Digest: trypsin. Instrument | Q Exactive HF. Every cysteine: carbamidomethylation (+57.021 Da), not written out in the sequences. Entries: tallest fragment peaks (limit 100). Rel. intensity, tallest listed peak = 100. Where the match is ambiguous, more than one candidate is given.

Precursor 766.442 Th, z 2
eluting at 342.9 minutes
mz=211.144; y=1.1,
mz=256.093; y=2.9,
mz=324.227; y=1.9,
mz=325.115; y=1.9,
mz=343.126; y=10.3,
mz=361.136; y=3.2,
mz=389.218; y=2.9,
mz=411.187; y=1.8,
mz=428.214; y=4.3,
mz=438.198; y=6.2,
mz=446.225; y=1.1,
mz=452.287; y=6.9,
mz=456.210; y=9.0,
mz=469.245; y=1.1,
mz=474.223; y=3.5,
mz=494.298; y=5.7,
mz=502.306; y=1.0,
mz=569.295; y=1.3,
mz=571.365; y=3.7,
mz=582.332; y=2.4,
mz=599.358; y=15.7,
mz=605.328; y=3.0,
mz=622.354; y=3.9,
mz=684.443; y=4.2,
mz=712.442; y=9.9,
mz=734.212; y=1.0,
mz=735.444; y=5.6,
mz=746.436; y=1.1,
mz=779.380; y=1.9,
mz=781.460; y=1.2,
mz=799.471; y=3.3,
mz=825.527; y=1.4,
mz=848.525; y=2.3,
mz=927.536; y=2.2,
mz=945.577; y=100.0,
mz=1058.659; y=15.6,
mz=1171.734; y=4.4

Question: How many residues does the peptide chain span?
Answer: Its length is 14 residues.

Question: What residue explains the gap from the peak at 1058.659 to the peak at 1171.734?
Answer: The residue mass of leucine or isoleucine (L/I) is 113.084, which matches the gap of 113.075.

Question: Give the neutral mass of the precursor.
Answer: Multiplying (m/z − 1.00728) by 2 gives a neutral mass of 1530.869 Da.

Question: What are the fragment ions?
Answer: y_4 494.298; y_5 622.354; y_6 735.444; y_7 848.525; y_8 945.577; y_9 1058.659; y_10 1171.734; b_4 361.136; b_5 474.223; y_5-NH3 605.328; b_3-H2O 256.093; b_4-H2O 343.126; b_5-H2O 456.210; b_6-H2O 569.295; a_5 446.225; internal-IP 211.144; internal-LIP 324.227; internal-LQF 389.218; internal-PLLQ 452.287; internal-LLQF 502.306; internal-PLLQF 599.358; internal-PLLQFI 712.442

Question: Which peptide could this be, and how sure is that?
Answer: DSASLIPLLQFISK
ID confidence: 99%
Next best: none in contention

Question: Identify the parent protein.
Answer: WD domain, G-beta repeat-containing protein (BN1205_092000, B6KGJ8, Toxoplasma gondii), residues 599 to 612.

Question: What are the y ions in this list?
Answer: y4, y5, y6, y7, y8, y9 and y10.